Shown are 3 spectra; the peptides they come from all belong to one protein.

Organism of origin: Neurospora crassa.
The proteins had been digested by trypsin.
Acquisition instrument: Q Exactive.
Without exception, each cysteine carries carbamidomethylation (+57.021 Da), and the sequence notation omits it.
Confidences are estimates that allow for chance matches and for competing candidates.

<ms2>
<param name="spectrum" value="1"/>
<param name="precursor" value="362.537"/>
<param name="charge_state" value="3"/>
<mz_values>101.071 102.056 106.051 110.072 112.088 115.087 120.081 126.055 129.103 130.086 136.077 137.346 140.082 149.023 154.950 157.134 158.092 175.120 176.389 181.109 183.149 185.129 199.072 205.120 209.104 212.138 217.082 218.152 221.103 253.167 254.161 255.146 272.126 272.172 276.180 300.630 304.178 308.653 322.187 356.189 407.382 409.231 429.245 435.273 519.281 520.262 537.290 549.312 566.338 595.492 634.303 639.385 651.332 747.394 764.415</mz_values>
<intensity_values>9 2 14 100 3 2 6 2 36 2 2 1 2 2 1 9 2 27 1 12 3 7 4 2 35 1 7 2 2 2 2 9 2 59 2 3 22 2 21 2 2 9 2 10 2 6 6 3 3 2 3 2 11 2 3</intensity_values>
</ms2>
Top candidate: HALLNQHPR
Confidence in the match: 0.99
Assignments:
- Q immonium, 101.071
- H immonium, 110.072
- R-NH3 immonium, 112.088
- internal-AL-CO, 157.134
- y1-NH3, 158.092
- y1, 175.120
- a2, 181.109
- internal-AL, 185.129
- y3²⁺, 205.120
- b2, 209.104
- y2-H2O, 254.161
- y2-NH3, 255.146
- y2, 272.172
- b3-H2O, 304.178
- b3, 322.187
- y3, 409.231
- b4, 435.273
- y4-H2O, 519.281
- y4-NH3, 520.262
- y4, 537.290
- b5, 549.312
- y5-NH3, 634.303
- y5, 651.332
- y6-NH3, 747.394
- y6, 764.415

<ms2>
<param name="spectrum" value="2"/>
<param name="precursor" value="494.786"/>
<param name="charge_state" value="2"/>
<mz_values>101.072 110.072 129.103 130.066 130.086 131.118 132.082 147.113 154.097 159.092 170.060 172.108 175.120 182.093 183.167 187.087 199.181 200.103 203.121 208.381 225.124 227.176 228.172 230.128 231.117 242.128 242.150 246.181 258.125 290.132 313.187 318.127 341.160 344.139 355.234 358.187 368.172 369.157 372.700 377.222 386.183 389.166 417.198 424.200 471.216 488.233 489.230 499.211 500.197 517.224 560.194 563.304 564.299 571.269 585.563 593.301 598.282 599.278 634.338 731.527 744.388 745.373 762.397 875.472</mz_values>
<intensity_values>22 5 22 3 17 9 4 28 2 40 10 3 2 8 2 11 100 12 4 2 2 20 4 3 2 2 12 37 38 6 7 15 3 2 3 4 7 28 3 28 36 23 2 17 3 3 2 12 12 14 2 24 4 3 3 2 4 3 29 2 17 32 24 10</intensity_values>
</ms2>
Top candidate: LLQAWMVK
Confidence in the match: 0.99
Assignments:
- Q immonium, 101.072
- y1-H2O, 129.103
- y1-NH3, 130.086
- y1, 147.113
- W immonium, 159.092
- internal-QA-CO, 172.108
- a2, 199.181
- internal-QA, 200.103
- internal-MV-CO, 203.121
- b2, 227.176
- y2-H2O, 228.172
- internal-AW-CO, 230.128
- internal-MV, 231.117
- internal-LQ, 242.150
- y2, 246.181
- internal-AW, 258.125
- internal-WM-CO, 290.132
- internal-LQA, 313.187
- internal-WM, 318.127
- b3, 355.234
- y3, 377.222
- internal-QAW, 386.183
- internal-AWM, 389.166
- internal-WMV, 417.198
- internal-AWMV, 488.233
- internal-QAWM, 517.224
- y4, 563.304
- y5, 634.338
- y6-NH3, 745.373
- y6, 762.397

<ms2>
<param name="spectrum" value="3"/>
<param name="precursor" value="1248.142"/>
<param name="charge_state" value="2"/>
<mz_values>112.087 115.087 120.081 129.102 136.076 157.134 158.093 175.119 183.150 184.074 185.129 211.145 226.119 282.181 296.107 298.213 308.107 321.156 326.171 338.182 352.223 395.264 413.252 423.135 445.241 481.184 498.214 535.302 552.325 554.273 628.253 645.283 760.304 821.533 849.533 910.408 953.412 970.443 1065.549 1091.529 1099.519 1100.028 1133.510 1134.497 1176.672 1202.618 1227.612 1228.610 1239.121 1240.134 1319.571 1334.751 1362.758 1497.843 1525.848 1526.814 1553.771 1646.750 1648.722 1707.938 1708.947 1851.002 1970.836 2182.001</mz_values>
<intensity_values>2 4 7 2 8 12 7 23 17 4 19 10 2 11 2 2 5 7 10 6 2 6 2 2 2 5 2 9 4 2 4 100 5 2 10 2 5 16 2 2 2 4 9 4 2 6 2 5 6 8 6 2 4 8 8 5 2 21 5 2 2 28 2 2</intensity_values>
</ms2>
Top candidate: ALLPIANRPMVWYPLDFCYR
Confidence in the match: 0.99
Assignments:
- R-NH3 immonium, 112.087
- F immonium, 120.081
- Y immonium, 136.076
- a2, 157.134
- y1-NH3, 158.093
- y1, 175.119
- internal-LP-CO, 183.150
- b2, 185.129
- internal-LP, 211.145
- internal-PIA, 282.181
- b3, 298.213
- internal-FC, 308.107
- y2-NH3, 321.156
- internal-PLD, 326.171
- y2, 338.182
- b4, 395.264
- internal-DFC, 423.135
- y3-NH3, 481.184
- y3, 498.214
- internal-PIANR, 552.325
- y4-NH3, 628.253
- y4, 645.283
- y5, 760.304
- a8, 821.533
- b8, 849.533
- y7-NH3, 953.412
- y7, 970.443
- y8, 1133.510
- p-H2O²⁺, 1239.121
- y9, 1319.571
- b12, 1362.758
- a13, 1497.843
- b13, 1525.848
- y12, 1646.750
- b16, 1851.002

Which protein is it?
Mannose-1-phosphate guanyltransferase (NCU03548, Q1K4M0).

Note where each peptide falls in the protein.
ALLPIANRPMVWYPLDFCYR (37-56), LLQAWMVK (139-146), HALLNQHPR (237-245).

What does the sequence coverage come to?
6%, that is 37 of 590 residues.